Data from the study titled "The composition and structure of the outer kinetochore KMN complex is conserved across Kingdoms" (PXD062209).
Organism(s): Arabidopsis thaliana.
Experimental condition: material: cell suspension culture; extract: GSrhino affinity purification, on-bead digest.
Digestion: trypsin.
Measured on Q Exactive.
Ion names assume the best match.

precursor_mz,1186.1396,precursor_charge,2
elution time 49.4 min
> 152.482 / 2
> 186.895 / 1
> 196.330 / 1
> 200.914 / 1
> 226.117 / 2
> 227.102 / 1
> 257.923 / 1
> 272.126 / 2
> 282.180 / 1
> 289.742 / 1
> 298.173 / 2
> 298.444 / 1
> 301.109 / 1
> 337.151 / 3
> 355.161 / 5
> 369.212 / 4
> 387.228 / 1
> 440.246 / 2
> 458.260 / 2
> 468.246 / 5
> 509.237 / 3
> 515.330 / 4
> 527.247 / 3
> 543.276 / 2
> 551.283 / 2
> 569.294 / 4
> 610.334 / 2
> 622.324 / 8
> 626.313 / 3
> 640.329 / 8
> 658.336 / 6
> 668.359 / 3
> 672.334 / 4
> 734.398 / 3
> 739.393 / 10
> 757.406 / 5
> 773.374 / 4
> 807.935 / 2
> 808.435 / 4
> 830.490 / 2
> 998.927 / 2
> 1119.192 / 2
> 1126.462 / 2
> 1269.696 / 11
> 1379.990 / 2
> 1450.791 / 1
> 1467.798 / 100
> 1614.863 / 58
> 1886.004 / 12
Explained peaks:
ion	m/z
y13+	1467.798
y14+	1614.863
y17+	1886.004
y11+	1269.696
b8-H2O+	739.393
b7-H2O+	640.329
b7+	658.336
b8+	757.406
b5-H2O+	468.246
b4-H2O+	355.161
b6-H2O+	569.294
y4+	515.330
y14++ iso1	808.435
y13++	734.398
y7+	830.490
y14++	807.935
b3+	272.126
Best candidate: EAATITAVFPTPNEVMAILVQR
Match probability: 0.90
Modifications: none
Calculated monoisotopic mass: 2370.2617 Da
Precursor error: +1.2 ppm
Matched intensity: 77%
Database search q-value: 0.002